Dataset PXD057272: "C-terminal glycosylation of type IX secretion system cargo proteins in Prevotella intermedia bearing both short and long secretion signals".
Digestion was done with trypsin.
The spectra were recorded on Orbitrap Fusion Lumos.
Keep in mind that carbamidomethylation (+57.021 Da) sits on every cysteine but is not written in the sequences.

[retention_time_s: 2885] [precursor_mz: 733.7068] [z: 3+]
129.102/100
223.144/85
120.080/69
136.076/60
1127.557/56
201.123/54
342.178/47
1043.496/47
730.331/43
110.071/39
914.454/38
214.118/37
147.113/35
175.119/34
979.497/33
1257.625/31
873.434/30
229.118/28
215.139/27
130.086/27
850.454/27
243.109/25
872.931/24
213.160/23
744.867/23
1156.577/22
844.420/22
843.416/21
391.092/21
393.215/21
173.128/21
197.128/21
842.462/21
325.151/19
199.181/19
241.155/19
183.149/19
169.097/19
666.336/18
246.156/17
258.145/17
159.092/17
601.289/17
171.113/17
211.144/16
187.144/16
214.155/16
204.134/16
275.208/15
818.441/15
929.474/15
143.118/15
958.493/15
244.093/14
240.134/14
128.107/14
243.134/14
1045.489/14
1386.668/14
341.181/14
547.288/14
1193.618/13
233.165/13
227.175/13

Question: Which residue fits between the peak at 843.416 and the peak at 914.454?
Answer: Measured gap 71.038 versus residue mass 71.037: a match to alanine (A).

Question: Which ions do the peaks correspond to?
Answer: 110.071 imm H; 214.118 b2+; 240.134 internal IGS-H2O; 246.156 y2+; 258.145 internal IGS; 325.151 b3-NH3+; 342.178 b3+; 601.289 y5+; 666.336 y6-CH4SO+; 730.331 y6+; 843.416 y7+; 844.420 y15++; 850.454 y8-CH4SO+; 872.931 y16++; 873.434 y16++ M+1; 914.454 y8+; 929.474 y17++; 979.497 y9-CH4SO+; 1043.496 y9+; 1156.577 y10+; 1257.625 y11+; 1386.668 y12+

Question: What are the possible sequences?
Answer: VNQIGSLTETLEAIEM[+15.9949]AHRA, probability 90% / VNQIGSLTETLEAIEMAH[+15.9949]RA, probability 5%
The doubt is over which residue is modified.

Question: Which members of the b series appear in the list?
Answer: b2 and b3.

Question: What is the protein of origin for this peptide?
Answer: Enolase (eno, A0A2A6EF08), residues 350 to 369.